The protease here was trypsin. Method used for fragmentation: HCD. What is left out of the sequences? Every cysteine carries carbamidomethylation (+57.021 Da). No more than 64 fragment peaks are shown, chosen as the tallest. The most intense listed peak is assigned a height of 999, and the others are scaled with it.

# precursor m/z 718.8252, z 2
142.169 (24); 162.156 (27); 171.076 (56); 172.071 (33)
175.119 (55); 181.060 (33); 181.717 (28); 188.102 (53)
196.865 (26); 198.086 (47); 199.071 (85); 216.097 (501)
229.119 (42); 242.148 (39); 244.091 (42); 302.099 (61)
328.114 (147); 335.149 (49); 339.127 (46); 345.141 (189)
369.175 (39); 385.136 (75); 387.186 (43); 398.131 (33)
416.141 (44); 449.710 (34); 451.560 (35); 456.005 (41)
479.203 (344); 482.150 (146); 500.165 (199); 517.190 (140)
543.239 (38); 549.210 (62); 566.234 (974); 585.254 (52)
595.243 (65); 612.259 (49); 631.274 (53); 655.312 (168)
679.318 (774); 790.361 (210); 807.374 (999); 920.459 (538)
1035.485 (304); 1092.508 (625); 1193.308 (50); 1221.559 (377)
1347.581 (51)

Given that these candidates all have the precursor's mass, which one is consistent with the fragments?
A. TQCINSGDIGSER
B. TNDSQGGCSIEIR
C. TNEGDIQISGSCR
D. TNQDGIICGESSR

Choice C (TNEGDIQISGSCR). Number of matched b and y ions: 1 for A, 3 for B, 13 for C and 3 for D.

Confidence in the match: almost certain
Assigned peaks:
- 175.119: y1
- 188.102: a2
- 198.086: b2-H2O
- 199.071: b2-NH3
- 216.097: b2
- 229.119: int(DI)
- 242.148: int(IQ)
- 244.091: int(NE)
- 302.099: int(EGD)
- 328.114: b3-NH3
- 335.149: y2
- 345.141: b3
- 385.136: b4-NH3
- 416.141: int(NEGD)
- 479.203: y4
- 500.165: b5-NH3
- 517.190: b5
- 549.210: y5-NH3
- 566.234: y5
- 612.259: b6-H2O
- 679.318: y6
- 807.374: y7
- 920.459: y8
- 1035.485: y9
- 1092.508: y10
- 1221.559: y11